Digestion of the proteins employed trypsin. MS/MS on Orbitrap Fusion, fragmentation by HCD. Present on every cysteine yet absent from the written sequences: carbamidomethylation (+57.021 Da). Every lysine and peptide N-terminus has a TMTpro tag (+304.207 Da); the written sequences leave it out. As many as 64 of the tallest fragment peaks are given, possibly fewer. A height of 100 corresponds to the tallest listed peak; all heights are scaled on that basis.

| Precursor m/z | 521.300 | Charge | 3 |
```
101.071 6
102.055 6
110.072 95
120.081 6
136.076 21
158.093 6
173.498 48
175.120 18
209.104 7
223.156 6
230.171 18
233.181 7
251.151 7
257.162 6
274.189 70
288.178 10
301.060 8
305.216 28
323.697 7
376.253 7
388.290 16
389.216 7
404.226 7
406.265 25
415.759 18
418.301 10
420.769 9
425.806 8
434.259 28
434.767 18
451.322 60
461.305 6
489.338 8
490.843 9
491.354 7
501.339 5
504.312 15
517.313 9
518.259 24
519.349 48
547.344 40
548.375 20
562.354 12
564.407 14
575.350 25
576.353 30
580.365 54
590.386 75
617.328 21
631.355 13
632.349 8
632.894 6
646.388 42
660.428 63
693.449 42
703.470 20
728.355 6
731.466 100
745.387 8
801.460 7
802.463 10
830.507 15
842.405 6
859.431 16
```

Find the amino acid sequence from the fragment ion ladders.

Since the precursor at m/z 521.300 has charge 3+, its neutral mass is 1560.878 Da.

y-ion ladder, read starting at the C-terminus, from H2O plus a proton (19.018):
y1 175.120: +156.102 = R
y2 274.189: +99.069 = V
y3 389.216: +115.027 = D
y4 518.259: +129.043 = E
y5 617.328: +99.069 = V
y6 745.387: +128.059 = Q
y7 859.431: +114.044 = N
From the end of the y ladder to the whole peptide (MH+): 702.45 = a gap that this step does not resolve

Starting from a proton (1.007), the b series reads from the N-terminus:
b1 406.265: +405.258 = T with the terminal +304.21
b2 519.349: +113.084 = L/I
b3 590.386: +71.037 = A
b4 703.470: +113.084 = L/I

The match is the peptide TIALNQVEDVR. Its calculated mass is 1560.880 Da. The steps do not tell L from I, so the letters chosen there are not shown by the ladders.

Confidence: firm
Matched peaks: y1 175.120, y2 274.189, y3 389.216, y4 518.259, y5 617.328, y6 745.387, y7 859.431, b1 406.265, b2 519.349, b3 590.386, b4 703.470, y1-NH3 158.093, y2-NH3 257.162, y6-NH3 728.355, y7-NH3 842.405, b2-H2O 501.339, a2 491.354, immonium Q 101.071, immonium E 102.055, tag ion 305.216
Likely interfering peptide: AQAALAVNISAAR/3 at m/z 520.65, with y4 404.226, b2 504.312, y5 517.313, b3 575.350, y6 631.355, b4 646.388, y8 801.460, b6 830.507